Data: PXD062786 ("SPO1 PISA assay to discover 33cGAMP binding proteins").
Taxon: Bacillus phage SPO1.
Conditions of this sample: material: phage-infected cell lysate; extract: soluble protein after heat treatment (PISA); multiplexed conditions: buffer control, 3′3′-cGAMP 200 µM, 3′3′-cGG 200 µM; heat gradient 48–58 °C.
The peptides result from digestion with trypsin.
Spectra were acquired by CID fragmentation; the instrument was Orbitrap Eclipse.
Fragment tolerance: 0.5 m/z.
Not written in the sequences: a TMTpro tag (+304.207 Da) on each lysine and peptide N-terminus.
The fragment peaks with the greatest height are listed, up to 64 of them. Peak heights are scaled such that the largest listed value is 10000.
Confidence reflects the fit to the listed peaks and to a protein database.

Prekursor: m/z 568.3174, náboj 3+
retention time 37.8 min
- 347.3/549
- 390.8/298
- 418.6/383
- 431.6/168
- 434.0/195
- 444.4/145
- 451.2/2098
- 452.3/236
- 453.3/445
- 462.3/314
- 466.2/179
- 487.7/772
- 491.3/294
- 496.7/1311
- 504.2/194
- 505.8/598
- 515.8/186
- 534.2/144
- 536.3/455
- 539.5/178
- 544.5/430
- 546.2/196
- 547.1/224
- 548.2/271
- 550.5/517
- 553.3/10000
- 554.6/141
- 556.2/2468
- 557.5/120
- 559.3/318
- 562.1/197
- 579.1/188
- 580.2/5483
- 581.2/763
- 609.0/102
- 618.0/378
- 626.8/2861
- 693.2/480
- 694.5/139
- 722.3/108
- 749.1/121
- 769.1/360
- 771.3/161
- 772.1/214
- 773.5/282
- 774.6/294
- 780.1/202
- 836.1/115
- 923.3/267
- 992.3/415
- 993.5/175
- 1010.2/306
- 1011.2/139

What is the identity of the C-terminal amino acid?
Lysine, symbol K.

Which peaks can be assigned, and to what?
451.2 [y1], 580.2 [y2], 693.2 [y3], 418.6 [b5^2+], 923.3 [b6], 462.3 [b6^2+], 1010.2 [b7], 505.8 [b7^2+], 626.8 [b9^2+], 496.7 [b7-18^2+], 553.3 [b8-18^2+], 452.3 [y1 13C], 581.2 [y2 13C], 1011.2 [b7 13C]

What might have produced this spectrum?
- TQTNSSSIEK: 0.99